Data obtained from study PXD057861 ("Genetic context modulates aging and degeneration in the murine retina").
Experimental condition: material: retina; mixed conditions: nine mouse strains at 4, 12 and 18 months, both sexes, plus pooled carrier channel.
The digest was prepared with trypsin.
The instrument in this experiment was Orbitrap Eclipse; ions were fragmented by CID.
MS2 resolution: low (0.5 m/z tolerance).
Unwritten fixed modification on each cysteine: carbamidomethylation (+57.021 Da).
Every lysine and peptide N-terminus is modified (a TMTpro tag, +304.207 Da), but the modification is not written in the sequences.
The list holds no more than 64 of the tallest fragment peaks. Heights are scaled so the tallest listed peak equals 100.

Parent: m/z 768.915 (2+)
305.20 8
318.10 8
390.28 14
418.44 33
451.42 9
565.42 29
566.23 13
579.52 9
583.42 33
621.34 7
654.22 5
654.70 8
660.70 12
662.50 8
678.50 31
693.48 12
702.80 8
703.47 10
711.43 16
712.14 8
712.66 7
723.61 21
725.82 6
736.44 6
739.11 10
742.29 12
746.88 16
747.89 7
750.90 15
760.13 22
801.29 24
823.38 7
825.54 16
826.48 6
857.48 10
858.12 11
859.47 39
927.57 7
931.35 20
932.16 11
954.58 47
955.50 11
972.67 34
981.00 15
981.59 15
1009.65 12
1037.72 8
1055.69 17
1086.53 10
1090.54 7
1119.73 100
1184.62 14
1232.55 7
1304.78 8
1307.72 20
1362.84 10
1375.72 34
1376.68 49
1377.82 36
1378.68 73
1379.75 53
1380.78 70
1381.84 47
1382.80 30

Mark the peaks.
583.42 y4
712.14 y5
859.47 y6
972.67 y7
1119.73 y8
418.44 b1
565.42 b2
678.50 b3
825.54 b4
954.58 b5
1055.69 b6
1362.84 b8
318.10 y2-NH3
660.70 b3-H2O
1037.72 b6-H2O
1184.62 b7-H2O
390.28 a1
760.13 parent-H2O++
566.23 b2 13C
826.48 b4 13C
955.50 b5 13C

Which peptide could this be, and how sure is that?
1) LFIFETFCR	secure

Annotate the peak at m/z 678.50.
The annotation at m/z 678.50 is b3, which stands for the first 3 residues (LFI), charge 1+.

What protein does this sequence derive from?
Eukaryotic translation initiation factor 3 subunit E (Eif3e, P60229), residues 338 to 346.